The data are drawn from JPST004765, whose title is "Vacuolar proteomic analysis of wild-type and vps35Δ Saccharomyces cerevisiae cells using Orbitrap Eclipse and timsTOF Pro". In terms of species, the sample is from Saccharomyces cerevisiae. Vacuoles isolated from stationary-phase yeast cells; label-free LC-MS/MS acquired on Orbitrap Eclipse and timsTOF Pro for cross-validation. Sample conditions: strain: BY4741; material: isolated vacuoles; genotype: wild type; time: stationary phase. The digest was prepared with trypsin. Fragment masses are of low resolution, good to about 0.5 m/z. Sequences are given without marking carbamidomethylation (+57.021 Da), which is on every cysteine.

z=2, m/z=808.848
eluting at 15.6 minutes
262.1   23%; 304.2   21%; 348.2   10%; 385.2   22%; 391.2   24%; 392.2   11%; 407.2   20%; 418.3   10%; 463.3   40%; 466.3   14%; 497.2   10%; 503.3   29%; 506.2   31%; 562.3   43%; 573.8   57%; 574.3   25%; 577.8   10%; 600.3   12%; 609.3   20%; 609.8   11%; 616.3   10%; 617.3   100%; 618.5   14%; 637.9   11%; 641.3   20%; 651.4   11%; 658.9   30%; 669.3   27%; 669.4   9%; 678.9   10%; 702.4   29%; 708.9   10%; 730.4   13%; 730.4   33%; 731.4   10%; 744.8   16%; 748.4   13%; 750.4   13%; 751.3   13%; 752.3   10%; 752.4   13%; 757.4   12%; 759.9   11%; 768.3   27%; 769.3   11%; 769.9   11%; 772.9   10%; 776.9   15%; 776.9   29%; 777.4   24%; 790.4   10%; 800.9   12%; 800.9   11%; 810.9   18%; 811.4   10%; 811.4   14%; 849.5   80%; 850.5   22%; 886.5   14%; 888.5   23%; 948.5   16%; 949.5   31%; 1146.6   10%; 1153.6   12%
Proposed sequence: NM[Oxidation]EDYVTWVDNSK
Assignment confidence: 99%
Other possibilities: -
Formula: C69H101N17O26S | Intensity explained: 32% | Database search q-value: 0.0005 | Protein's organism: Saccharomyces cerevisiae | Measured neutral mass: 1615.681 Da | Order taken from the database: N1-M2, N11-K13
Peak identities:
348.2 y3
463.3 y4
562.3 y5
748.4 y6
849.5 y7
948.5 y8
262.1 b2
391.2 b3
506.2 b4
669.3 b5
768.3 b6
730.4 y6-H2O
750.4 b6-H2O
641.3 a5
769.3 b6 isotope
850.5 y7 isotope